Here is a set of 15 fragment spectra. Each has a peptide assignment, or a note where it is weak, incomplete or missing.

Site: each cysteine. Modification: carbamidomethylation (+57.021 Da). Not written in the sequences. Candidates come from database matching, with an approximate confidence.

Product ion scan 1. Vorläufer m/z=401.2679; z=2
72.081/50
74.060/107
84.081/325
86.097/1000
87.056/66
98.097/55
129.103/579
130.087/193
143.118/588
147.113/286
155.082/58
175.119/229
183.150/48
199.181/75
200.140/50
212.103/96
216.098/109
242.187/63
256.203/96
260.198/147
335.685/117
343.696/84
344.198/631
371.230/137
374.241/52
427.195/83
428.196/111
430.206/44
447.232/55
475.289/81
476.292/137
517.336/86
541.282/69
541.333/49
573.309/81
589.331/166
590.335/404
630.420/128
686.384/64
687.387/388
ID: no confident match

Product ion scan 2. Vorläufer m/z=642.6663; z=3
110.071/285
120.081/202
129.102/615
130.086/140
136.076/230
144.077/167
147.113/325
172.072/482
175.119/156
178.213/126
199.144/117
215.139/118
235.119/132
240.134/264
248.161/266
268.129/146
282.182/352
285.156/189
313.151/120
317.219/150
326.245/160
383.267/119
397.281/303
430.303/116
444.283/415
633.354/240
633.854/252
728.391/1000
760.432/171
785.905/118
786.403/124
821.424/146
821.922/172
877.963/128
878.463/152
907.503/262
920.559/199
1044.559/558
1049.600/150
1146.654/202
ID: (ac)-QLADPNTVHFEVAKGTR picked at isotope +1 (0.90); else (ac)-Q(deam)LADPNTVHFEVAKGTR (0.10)
Either deamidation, or the instrument picked a heavier isotope.
Matched peaks under the best match:
mz,ion
728.39,y13++
1044.56,y9+
110.07,imm H
907.50,y8+
120.08,imm F
821.92,y15++ M+1
760.43,y7+
175.12,y1+
878.46,y16++ M+1
821.42,y15++
877.96,y16++
786.40,y14++ M+1
313.15,PNT internal
785.91,y14++

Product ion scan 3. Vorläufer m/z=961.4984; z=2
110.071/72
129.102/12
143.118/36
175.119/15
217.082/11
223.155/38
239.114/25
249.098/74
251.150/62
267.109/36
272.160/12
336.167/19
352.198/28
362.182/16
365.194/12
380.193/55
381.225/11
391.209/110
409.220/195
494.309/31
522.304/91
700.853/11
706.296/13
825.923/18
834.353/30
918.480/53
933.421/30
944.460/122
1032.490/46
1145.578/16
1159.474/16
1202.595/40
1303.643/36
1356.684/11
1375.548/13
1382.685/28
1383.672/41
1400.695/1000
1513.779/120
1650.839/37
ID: no peptide assigned

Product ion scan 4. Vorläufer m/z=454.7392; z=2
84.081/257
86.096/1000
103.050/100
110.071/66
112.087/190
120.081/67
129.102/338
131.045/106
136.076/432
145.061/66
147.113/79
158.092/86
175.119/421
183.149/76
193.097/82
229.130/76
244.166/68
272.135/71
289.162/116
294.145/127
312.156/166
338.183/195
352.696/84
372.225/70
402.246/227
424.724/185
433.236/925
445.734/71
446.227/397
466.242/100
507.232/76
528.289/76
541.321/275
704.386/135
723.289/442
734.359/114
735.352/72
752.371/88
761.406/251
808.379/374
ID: FN(deam)PFLNR (0.90)
Matched peaks:
mz,ion
86.10,imm L/I
175.12,y1+
446.23,prec-NH3++
761.41,y6+
402.25,y3+
112.09,imm R-NH3
289.16,y2+
734.36,b6+
158.09,y1-NH3+
507.23,b4+
735.35,b6+ M+1
272.14,y2-NH3+
445.73,prec-H2O++
120.08,imm F

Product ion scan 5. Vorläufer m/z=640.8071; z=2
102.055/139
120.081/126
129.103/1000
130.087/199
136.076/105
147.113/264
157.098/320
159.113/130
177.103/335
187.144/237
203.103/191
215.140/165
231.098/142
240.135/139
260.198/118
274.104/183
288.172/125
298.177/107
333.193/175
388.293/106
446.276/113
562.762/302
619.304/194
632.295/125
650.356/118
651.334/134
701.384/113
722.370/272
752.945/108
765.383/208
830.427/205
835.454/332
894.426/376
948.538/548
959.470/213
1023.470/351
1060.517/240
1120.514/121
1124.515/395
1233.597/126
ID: (ac)-LTEEDM(ox)DKLK picked at isotope +1 (0.99)
Matched peaks:
mz,ion
129.10,y1-H2O+
1124.52,y9+
894.43,y7+
1023.47,y8+
562.76,y9++
147.11,y1+
1060.52,y9-CH4SO+
959.47,y8-CH4SO+
765.38,y6+
830.43,y7-CH4SO+
130.09,y1-NH3+
102.06,imm E
260.20,y2+
650.36,y5+
701.38,y6-CH4SO+
388.29,y3+

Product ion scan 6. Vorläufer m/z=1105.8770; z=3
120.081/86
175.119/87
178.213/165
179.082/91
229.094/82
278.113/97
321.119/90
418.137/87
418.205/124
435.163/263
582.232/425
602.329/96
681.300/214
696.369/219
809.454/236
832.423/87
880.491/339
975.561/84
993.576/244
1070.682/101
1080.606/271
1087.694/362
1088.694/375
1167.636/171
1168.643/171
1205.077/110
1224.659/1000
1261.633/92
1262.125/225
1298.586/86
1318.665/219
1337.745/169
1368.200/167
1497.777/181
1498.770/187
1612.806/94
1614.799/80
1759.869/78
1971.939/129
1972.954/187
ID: (ac)-YN(deam)NFVIIGHKDPDFDCIGSSLALSSFLSR (0.70); else (ac)-YNN(deam)FVIIGHKDPDFDCIGSSLALSSFLSR (0.25)
Too few site-determining ions to place the modification firmly.
Matched peaks under the best match:
mz,ion
1224.66,y12+
880.49,y8+
1080.61,y10+
993.58,y9+
809.45,y7+
1262.13,y23++ M+1
696.37,y6+
1972.95,y18+ M+1
1498.77,y14+ M+1
1497.78,y14+
1167.64,y11+
1168.64,y11+ M+1
1337.75,y13+
1971.94,y18+
1205.08,y22++
1612.81,y15+
1261.63,y23++
175.12,y1+
120.08,imm F
975.56,y9-H2O+
1759.87,y16+

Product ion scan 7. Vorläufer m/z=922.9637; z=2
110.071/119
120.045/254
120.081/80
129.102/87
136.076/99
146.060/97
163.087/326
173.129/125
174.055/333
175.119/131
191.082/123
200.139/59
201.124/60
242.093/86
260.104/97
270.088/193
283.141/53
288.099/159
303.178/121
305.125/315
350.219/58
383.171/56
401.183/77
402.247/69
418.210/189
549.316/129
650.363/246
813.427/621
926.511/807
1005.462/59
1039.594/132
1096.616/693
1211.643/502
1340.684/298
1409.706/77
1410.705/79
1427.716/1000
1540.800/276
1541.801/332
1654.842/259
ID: no peptide assigned

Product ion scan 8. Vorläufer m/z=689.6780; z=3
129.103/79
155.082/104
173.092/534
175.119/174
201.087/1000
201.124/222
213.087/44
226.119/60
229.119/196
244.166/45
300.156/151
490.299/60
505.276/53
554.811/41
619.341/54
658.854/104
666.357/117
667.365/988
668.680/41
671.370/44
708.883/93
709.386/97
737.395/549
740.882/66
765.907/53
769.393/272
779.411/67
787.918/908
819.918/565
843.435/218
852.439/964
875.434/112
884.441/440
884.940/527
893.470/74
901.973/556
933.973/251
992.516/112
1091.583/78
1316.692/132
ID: AEVETGM(ox)PQVAYRETITR (0.99)
Matched peaks:
mz,ion
201.09,b2+
667.37,y11++
852.44,y15-CH4SO++
787.92,y14-CH4SO++
819.92,y14++
901.97,y16-CH4SO++
737.40,y13-CH4SO++
173.09,a2+
884.94,y15++ M+1
884.44,y15++
769.39,y13++
933.97,y16++
201.12,EV-CO internal
229.12,EV internal
175.12,y1+
300.16,b3+
1316.69,y11-NH3+
875.43,y15-H2O++
992.52,y8-NH3+
658.85,y11-NH3++
709.39,y12-CH4SO++ M+1
708.88,y12-CH4SO++
1091.58,y9-NH3+
740.88,y12++
490.30,y4+
226.12,PQ internal
619.34,y5+
505.28,y8++
554.81,y9++

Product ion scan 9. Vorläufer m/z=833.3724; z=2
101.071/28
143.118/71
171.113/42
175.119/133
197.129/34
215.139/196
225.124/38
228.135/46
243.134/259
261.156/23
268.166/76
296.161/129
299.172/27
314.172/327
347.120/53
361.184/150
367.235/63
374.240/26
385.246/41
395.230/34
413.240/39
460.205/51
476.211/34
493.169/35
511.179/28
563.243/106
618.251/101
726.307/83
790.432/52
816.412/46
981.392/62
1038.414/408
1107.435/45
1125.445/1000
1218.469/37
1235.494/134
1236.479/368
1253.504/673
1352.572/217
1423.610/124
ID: (pyro)-ELAVQSGN(deam)GTYSDADR (0.75); else (pyro)-ELAVQ(deam)SGNGTYSDADR (0.15); else (pyro)-ELAVQSGNGTYSDADR picked at isotope +1 (0.10)
Matched peaks under the best match:
mz,ion
1125.45,y11-H2O+
1253.50,y12-H2O+
1038.41,y10-H2O+
1352.57,y13-H2O+
361.18,y3+
175.12,y1+
296.16,b3+
1423.61,y14-H2O+
563.24,y5+
726.31,y6+
268.17,a3+
143.12,AV-CO internal
367.24,a4+
981.39,y9-H2O+
228.14,VQ internal
171.11,AV internal
225.12,b2+
476.21,y4+
395.23,b4+
197.13,a2+
101.07,imm Q
299.17,AVQ internal

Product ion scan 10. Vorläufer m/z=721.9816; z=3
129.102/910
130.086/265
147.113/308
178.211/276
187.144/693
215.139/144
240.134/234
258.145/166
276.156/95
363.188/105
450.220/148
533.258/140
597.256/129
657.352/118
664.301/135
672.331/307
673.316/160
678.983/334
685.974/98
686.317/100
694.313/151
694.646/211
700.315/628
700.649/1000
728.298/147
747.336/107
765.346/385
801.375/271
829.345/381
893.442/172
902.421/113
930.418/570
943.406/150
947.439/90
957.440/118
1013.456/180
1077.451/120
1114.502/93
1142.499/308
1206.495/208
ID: TIGREDEEM(ox)EKTMM(ox)SSEK picked at isotope +1 (0.95); else TIGREDEEM(ox)EKTM(ox)MSSEK picked at isotope +1 (0.05)
Too few site-determining ions to place the modification firmly.
Matched peaks under the best match:
mz,ion
700.65,prec-CH4SO+++ M+1
129.10,y1-H2O+
187.14,a2+
700.32,prec-CH4SO+++
930.42,b8+
765.35,y7-CH4SO+
829.35,y7+
147.11,y1+
1142.50,b10-CH4SO+
672.33,b6+
801.38,b7+
130.09,y1-NH3+
1206.50,b10+
1013.46,b9-CH4SO+
893.44,y8-CH4SO+
258.15,y2-H2O+
450.22,y4+
728.30,y6+
215.14,b2+
533.26,y5-CH4SO+
664.30,y6-CH4SO+
597.26,y5+
1077.45,b9+
957.44,y8+
902.42,a8+
363.19,y3+
276.16,y2+

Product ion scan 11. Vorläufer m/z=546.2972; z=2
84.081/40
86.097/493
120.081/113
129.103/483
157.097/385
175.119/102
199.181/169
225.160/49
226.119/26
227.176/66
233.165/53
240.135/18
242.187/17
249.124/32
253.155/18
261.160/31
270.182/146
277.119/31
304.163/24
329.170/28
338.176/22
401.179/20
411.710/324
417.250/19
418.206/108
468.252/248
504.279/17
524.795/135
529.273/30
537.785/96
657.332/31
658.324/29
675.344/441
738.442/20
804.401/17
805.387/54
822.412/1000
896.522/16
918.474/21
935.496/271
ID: (ac)-IIFEKNER picked at isotope +1 (0.90)
Matched peaks:
mz,ion
822.41,y6+
86.10,imm L/I
675.34,y5+
411.71,y6++
935.50,y7+
468.25,y7++
120.08,imm F
418.21,y3+
175.12,y1+
805.39,y6-NH3+
233.17,IF-CO internal
84.08,imm K-NH3
249.12,FE-CO internal
261.16,IF internal
277.12,FE internal
657.33,y5-H2O+
529.27,y4-NH3+
658.32,y5-H2O+ M+1
329.17,y5-H2O++
304.16,y2+
338.18,y5++
918.47,y7-NH3+
401.18,y3-NH3+
804.40,y6-H2O+

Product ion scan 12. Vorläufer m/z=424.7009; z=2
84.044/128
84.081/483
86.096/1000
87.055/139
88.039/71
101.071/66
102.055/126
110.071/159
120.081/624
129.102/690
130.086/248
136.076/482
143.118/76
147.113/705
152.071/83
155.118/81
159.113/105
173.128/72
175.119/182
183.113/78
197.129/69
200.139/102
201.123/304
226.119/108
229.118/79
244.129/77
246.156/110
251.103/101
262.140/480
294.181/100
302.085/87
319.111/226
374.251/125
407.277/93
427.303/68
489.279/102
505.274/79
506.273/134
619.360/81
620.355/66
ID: no confident match

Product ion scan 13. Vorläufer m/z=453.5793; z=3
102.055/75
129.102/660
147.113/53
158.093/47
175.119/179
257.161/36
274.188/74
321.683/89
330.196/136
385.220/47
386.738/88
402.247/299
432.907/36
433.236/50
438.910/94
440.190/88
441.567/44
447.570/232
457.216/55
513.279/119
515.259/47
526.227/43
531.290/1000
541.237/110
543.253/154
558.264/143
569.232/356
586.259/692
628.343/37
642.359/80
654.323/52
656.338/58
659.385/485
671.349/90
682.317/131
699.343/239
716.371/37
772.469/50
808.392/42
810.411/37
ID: (ac)-Q(deam)REEIKEQVR picked at isotope +1 (0.90)
Matched peaks:
mz,ion
531.29,y4+
659.39,y5+
402.25,y3+
447.57,prec-NH3+++
175.12,y1+
330.20,y5++
513.28,y4-H2O+
321.68,y5-NH3++
386.74,y6++
642.36,y5-NH3+
102.06,imm E
274.19,y2+
772.47,y6+
158.09,y1-NH3+
385.22,y3-NH3+
257.16,y2-NH3+

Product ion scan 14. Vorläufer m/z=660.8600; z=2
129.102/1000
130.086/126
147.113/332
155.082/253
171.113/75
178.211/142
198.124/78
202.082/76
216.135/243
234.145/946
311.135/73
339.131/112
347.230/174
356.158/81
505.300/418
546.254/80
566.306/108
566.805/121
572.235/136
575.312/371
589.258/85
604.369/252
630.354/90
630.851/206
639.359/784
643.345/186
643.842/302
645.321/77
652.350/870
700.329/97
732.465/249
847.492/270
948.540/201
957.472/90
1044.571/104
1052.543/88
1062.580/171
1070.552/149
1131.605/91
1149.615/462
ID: none found

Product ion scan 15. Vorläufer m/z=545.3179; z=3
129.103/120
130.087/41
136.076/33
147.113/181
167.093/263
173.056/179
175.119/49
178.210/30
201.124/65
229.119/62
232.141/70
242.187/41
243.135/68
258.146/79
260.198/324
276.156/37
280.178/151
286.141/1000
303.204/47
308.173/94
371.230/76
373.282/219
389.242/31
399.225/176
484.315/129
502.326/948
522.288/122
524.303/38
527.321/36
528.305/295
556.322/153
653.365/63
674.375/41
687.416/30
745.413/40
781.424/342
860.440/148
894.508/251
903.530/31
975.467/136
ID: no peptide assigned

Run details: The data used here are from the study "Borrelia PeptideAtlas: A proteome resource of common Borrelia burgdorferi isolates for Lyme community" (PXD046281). In terms of species, the sample is from Borreliella burgdorferi.